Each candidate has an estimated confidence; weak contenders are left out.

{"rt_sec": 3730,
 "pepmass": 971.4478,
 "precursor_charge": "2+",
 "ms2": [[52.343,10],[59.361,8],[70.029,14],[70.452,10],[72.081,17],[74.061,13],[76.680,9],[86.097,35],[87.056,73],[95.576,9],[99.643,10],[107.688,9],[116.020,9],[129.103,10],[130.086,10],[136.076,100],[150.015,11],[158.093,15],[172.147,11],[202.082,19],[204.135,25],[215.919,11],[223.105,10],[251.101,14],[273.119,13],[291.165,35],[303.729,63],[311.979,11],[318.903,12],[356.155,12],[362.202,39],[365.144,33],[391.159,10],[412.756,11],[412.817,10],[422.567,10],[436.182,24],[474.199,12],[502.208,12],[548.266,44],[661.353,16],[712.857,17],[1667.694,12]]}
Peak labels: y2 +GK = 204.14, y3 +S = 291.17, y4 +A = 362.20, y6 +GE = 548.27, y7 +L = 661.35, b2 +YS = 251.10, b3 +N = 365.14, b4 +A = 436.18, y1-18 = 129.10, y1-17 = 130.09, a2 = 223.11, internal SN = 202.08, internal SNA = 273.12, imm T = 74.06, imm L/I = 86.10, imm N = 87.06, imm Y = 136.08
Putative peptide: YSNATGDDLWSALGEASGK [high]
Chemical formula: C83H124N22O32
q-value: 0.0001
Precursor neutral mass: 1940.881 Da
Residues the ladder does not order: Y1-S2, T5-A12, G14-E15, G18-K19

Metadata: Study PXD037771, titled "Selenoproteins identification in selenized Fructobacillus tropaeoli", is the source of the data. Sampled organism(s): Fructobacillus tropaeoli. Sample conditions: strain: CRL 2034; material: cell-free extract; medium: MRSf; time: 24 h growth; extract: size-exclusion chromatography selenium peak fraction, trypsin digest. Digested with trypsin. How were the spectra acquired? On Q Exactive HF, using HCD.